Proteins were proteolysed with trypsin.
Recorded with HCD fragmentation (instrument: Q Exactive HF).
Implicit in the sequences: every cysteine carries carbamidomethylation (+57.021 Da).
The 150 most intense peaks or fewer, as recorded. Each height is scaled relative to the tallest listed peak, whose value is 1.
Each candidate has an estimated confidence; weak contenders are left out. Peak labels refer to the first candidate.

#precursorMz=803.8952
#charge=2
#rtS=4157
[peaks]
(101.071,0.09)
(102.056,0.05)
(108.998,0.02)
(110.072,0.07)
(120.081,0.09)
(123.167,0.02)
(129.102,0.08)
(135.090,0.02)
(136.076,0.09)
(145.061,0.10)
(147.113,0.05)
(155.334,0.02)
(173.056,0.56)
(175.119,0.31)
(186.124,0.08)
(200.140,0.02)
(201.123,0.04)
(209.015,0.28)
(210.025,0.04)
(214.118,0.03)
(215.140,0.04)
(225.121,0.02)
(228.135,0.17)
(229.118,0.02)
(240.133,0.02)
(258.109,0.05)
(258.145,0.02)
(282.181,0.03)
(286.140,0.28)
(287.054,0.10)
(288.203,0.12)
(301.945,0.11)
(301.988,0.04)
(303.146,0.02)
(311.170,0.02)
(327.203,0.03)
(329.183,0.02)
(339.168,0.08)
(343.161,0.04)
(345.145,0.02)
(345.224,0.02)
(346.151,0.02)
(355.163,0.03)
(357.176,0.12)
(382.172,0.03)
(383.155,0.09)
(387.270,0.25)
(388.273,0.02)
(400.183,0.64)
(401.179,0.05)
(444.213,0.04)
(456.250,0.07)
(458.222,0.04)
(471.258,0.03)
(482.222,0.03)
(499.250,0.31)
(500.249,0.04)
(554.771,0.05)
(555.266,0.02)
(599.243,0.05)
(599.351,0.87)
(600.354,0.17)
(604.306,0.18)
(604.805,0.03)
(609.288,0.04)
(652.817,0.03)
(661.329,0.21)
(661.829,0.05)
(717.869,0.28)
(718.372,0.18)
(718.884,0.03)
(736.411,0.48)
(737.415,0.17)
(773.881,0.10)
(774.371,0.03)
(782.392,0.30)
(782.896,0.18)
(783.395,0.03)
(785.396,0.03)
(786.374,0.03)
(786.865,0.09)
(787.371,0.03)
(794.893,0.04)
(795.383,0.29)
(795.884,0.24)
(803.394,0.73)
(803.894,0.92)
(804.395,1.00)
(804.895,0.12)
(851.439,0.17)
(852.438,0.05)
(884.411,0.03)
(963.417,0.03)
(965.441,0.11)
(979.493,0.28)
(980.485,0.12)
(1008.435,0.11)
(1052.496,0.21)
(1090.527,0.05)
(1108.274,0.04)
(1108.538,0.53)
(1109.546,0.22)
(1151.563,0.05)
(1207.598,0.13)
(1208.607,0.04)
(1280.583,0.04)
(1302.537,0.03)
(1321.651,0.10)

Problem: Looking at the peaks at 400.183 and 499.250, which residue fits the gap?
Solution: Delta = 99.067; match: valine (V) (residue mass 99.068).

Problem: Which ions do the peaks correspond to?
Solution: 175.119 (y1 +R); 288.203 (y2 +L); 387.270 (y3 +V); 599.351 (y5 +PD); 736.411 (y6 +H); 851.439 (y7 +D); 979.493 (y8 +Q); 1108.538 (y9 +E); 554.771 (y9^2); 1207.598 (y10 +V); 604.306 (y10^2); 1321.651 (y11 +N); 661.329 (y11^2); 717.869 (y12^2 +L); 173.056 (b1 +(carb)-E); 286.140 (b2 +L); 400.183 (b3 +N); 499.250 (b4 +V); 1008.435 (b8); 1090.527 (y9-18); 652.817 (y11-17^2); 382.172 (b3-18); 383.155 (b3-17); 482.222 (b4-17); 145.061 (a1); 258.145 (a2); 471.258 (a4); 794.893 (precursor-18^2); 795.383 (precursor-17^2); 803.894 (precursor^2); 186.124 (internal NV-28); 200.140 (internal LN-28); 201.123 (internal VE-28); 214.118 (internal NV); 228.135 (internal LN); 229.118 (internal VE); 258.109 (internal EQ); 327.203 (internal LNV); 339.168 (internal VEQ-18); 343.161 (internal NVE); 357.176 (internal VEQ); 101.071 (imm Q); 102.056 (imm E); 110.072 (imm H); 388.273 (y3 M+1); 500.249 (b4 M+1); 600.354 (y5 M+1); 604.805 (y10^2 M+1); 661.829 (y11^2 M+1); 718.372 (y12^2 M+1); 737.415 (y6 M+1); 795.884 (precursor-17^2 M+1); 804.395 (precursor^2 M+1); 804.895 (precursor^2 M+2); 852.438 (y7 M+1); 1109.546 (y9 M+1); 1208.607 (y10 M+1)

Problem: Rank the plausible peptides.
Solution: (carb)-ELNVEQDHPDVLR (highly likely)

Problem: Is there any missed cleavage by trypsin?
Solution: No.

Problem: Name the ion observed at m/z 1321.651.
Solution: m/z 1321.651 represents y11, namely the last 11 residues (NVEQDHPDVLR), charge 1+.

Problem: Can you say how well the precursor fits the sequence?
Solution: The mass error is +0.7 ppm, as the calculated m/z is 803.8946.